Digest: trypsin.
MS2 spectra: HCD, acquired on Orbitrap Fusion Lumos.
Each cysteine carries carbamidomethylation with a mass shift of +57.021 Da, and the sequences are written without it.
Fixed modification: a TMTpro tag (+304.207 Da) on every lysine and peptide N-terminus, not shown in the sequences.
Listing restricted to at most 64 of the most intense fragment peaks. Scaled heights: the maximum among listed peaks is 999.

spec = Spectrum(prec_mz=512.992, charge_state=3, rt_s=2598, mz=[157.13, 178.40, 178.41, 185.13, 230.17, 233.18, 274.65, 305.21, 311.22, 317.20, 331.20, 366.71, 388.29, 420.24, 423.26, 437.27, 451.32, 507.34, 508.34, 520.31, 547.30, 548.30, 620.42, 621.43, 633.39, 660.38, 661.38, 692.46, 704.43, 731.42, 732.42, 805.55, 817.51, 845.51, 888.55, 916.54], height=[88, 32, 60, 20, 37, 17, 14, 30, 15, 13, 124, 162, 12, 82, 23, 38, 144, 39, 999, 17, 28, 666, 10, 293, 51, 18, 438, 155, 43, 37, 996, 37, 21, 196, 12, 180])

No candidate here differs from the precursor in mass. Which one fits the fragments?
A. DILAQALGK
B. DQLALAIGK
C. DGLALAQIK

Option B, DQLALAIGK. A count of matched b and y ions gives 8 for A, 12 for B and 5 for C.

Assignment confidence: very strong
Interpreted peaks: 157.13: int. LA-CO, 185.13: int. LA, 305.21: tag ion, 311.22: y3 2+, 420.24: b1, 451.32: y1, 508.34: y2, 520.31: a2, 548.30: b2, 621.43: y3, 633.39: a3, 661.38: b3, 692.46: y4, 704.43: a4, 732.42: b4, 805.55: y5, 817.51: a5, 845.51: b5, 888.55: a6, 916.54: b6